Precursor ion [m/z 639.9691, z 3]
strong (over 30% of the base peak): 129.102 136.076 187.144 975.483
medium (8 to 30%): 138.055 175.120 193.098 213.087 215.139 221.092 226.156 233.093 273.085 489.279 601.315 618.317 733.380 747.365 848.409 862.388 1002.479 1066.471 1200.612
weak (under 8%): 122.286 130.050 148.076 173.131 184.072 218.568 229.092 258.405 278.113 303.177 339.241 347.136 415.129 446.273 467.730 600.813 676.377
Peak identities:
  303.177 y2+
  489.279 y4+
  618.317 y5+
  747.365 y6+
  862.388 y7+
  975.483 y8+
  1200.612 y10+
  600.813 y10++
  221.092 b2+
  278.113 b3+
  130.050 y1-NH3+
  193.098 a2+
  213.087 PD internal
  226.156 PK internal
  229.092 NN internal
  339.241 PKL internal
  136.076 imm Y
  601.315 y10++ 13C
Peptide call: YGGNNPDPKLDEESVRQ
Confidence in the match: very strong
Mods: none | Chemical formula: C80H124N24O31 | Calculated monoisotopic mass: 1916.8864 Da | Error: -0.5 ppm | Matched intensity: 54% | Cleavages seen: 9 of 16 | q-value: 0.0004 | Protein match: Oligopeptide transporter (NFIA_096270, A1DAW5) | Neutral mass: 1916.885 Da | Order taken from the database: Y1-G2, N4-D7, P8-K9, S14-V15, R16-Q17

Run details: Experimental condition: material: conidial surface peptides (trypsin shaving); medium: potato dextrose agar. Protein cleavage by trypsin. MS used: Q Exactive HF.